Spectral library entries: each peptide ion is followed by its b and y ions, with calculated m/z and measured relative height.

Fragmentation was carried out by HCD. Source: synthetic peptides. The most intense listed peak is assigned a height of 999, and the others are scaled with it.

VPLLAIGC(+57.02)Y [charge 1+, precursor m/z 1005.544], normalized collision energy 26
197.128 33 b2
310.213 104 b3
342.112 66 y2
399.133 102 y3
423.297 239 b4
494.334 939 b5
512.217 117 y4
583.254 225 y5
607.418 999 b6
664.439 343 b7
696.339 164 y6
809.423 32 y7
824.470 253 b8
906.475 153 y8

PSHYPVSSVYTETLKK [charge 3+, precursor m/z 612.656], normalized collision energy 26
147.113 144 y1
185.092 52 b2
275.208 33 y2
291.637 40 b5++
322.151 51 b3
341.171 111 b6++
360.219 40 y6++
384.687 58 b7++
428.203 128 b8++
441.750 314 y7++
477.738 44 b9++
485.214 219 b4
489.340 98 y4
491.284 50 y8++
534.800 93 y9++
559.269 37 b10++
578.316 116 y10++
618.382 175 y5
676.377 336 y12++
681.336 123 b6
719.430 610 y6
757.909 291 y13++
768.367 58 b7
826.438 138 y14++
855.400 295 b8
882.493 999 y7
954.468 248 b9
1068.594 56 y9
1155.626 123 y10

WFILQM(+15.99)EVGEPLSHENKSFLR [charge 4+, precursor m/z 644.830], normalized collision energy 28
175.119 26 y1
334.155 134 b2
435.271 6 y3
443.242 131 y11+++
447.239 97 b3
447.246 97 y7++
505.263 17 y13+++
515.775 19 y8++
522.303 28 y4
538.286 21 y14+++
559.291 78 y9++
560.323 44 b4
615.833 36 y10++
630.312 25 y16+++
650.398 6 y5
664.359 722 y11++
672.998 33 y17+++
688.382 71 b5
710.693 48 y18+++
728.881 47 y12++
748.388 83 y19+++
757.392 999 y13++
764.441 21 y6
797.411 25 y20+++
806.926 233 y14++
835.417 40 b6
871.447 104 y15++
893.484 27 y7
944.965 59 y16++
964.460 105 b7
1008.994 21 y17++
1030.543 19 y8
1063.528 12 b8
1065.536 16 y18++
1117.575 17 y9
1120.550 8 b9
1327.712 8 y11

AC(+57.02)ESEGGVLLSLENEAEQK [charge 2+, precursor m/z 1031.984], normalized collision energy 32
147.113 106 y1
232.075 668 b2
275.171 201 y2
361.118 294 b3
404.214 153 y3
448.150 157 b4
475.251 437 y4
577.192 42 b5
604.294 193 y5
691.235 148 b7
718.337 436 y6
790.304 181 b8
847.379 368 y7
903.388 115 b9
960.463 284 y8
1047.495 999 y9
1160.579 550 y10
1273.663 682 y11
1372.732 114 y12
1429.753 155 y13
1486.775 300 y14
1615.817 82 y15
1702.849 99 y16

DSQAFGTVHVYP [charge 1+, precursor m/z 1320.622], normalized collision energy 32
279.134 158 y2
331.125 184 b3
402.162 530 b4
515.261 458 y4
549.230 250 b5
606.252 147 b6
707.299 309 b7
806.368 191 b8
943.427 999 b9
1042.495 470 b10

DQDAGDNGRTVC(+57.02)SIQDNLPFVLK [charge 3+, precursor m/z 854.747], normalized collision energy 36
147.113 500 y1
244.093 848 b2
260.197 392 y2
359.120 612 b3
359.265 202 y3
603.386 999 y5
830.513 170 y7
945.540 287 y8
1067.042 121 y19++
1073.599 249 y9
1433.746 111 y12

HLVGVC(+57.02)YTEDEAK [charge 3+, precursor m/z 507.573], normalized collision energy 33
147.113 279 y1
218.150 315 y2
251.150 481 b2
253.658 57 b5++
333.673 34 b6++
346.659 51 y6++
347.193 126 y3
350.219 153 b3
407.240 790 b4
428.190 19 y7++
462.219 307 y4
465.729 31 b8++
506.309 999 b5
591.262 420 y5
666.339 400 b6
692.310 871 y6
829.403 59 b7
855.373 531 y7
1015.404 73 y8

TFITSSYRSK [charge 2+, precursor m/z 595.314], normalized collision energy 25
147.113 21 y1
234.145 35 y2
249.123 881 b2
362.207 210 b3
364.190 13 y6++
390.246 19 y3
414.714 65 y7++
463.255 105 b4
471.256 580 y8++
544.790 143 y9++
550.287 14 b5
553.309 70 y4
640.341 154 y5
727.373 412 y6
828.421 999 y7
941.505 608 y8
956.484 27 b8
1043.516 21 b9
1088.573 5 y9

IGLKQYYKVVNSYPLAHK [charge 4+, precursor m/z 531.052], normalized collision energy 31
147.113 40 y1
171.113 37 b2
283.176 301 y5++
284.172 140 y2
352.211 3 b6++
355.209 133 y3
364.708 16 y6++
408.224 4 y7++
412.292 14 b4
419.243 108 y11+++
436.255 22 b11+++
465.266 33 b12+++
468.293 117 y4
497.790 16 b8++
540.350 26 b5
547.324 117 b9++
565.346 999 y5
596.858 51 b10++
613.337 13 y15+++
613.345 13 b16+++
628.362 11 y11++
653.880 93 b11++
670.039 20 y17+++
697.396 215 b12++
703.414 46 b6
728.409 17 y6
778.927 14 b13++
791.425 5 y13++
815.441 8 y7
855.454 9 y14++
866.477 59 b7
929.484 7 y8
994.572 13 b8
1093.641 11 b9
1192.709 5 b10

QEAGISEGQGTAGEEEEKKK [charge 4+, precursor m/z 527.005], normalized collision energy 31
147.113 88 y1
258.108 103 b2
275.208 67 y2
329.146 48 b3
383.531 15 y10+++
386.167 145 b4
395.719 22 y6++
403.303 63 y3
460.240 23 y7++
488.751 248 y8++
499.251 258 b5
507.246 13 y14+++
524.269 376 y9++
532.345 42 y4
536.257 12 y15+++
574.793 180 y10++
586.283 122 b6
603.304 999 y11++
661.388 63 y5
667.333 91 y12++
695.844 382 y13++
715.326 59 b7
760.365 53 y14++
772.347 24 b8
790.430 75 y6
803.881 65 y15++
888.934 8 y17++
919.473 36 y7
976.495 149 y8
1047.532 79 y9
1148.579 14 y10
1205.601 29 y11